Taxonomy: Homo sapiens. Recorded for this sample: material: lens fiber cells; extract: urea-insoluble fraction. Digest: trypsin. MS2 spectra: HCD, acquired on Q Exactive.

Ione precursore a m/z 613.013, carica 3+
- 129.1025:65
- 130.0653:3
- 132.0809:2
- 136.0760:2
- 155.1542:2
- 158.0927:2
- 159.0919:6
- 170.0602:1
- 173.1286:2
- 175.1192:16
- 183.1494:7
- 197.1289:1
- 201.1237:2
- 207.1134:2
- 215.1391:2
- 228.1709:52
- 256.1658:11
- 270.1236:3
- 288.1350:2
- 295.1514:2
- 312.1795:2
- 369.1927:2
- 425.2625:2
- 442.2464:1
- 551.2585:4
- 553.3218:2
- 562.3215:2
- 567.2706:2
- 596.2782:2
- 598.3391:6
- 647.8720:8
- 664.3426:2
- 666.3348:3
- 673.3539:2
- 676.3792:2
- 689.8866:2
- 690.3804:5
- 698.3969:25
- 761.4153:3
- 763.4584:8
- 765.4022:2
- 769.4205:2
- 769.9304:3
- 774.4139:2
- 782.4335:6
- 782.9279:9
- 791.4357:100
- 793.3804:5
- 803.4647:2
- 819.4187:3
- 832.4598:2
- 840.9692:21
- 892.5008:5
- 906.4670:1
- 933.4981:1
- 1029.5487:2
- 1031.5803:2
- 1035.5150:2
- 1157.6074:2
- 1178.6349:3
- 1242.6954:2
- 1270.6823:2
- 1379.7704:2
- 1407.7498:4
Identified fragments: 129.1025: a1, 158.0927: y1-NH3, 159.0919: immonium W, 173.1286: internal TV-CO, 175.1192: y1, 201.1237: internal TV, 228.1709: a2, 256.1658: b2, 270.1236: internal WT-H2O, 288.1350: internal WT, 295.1514: y2-NH3, 312.1795: y2, 425.2625: y3, 442.2464: b3, 553.3218: y4, 598.3391: y9^2, 647.8720: y10^2, 689.8866: y11-NH3^2, 698.3969: y11^2, 763.4584: y6, 782.4335: y12-H2O^2, 782.9279: y12-NH3^2, 791.4357: y12^2, 832.4598: y13-NH3^2, 840.9692: y13^2, 892.5008: y7, 1031.5803: y8-NH3, 1178.6349: y9-NH3
Leading candidate: (+57.02)-VVWTVFREPIQLHR
Match confidence: 85%
Next best: -
Elemental formula: C86H133N25O20
Intensity explained: 81%
Bonds covered: 11 of 13
Protein match: Carbonic anhydrase 4 (CA4, P22748)
Location: 233-246
Protein's organism: Homo sapiens
Observed mass: 1836.017 Da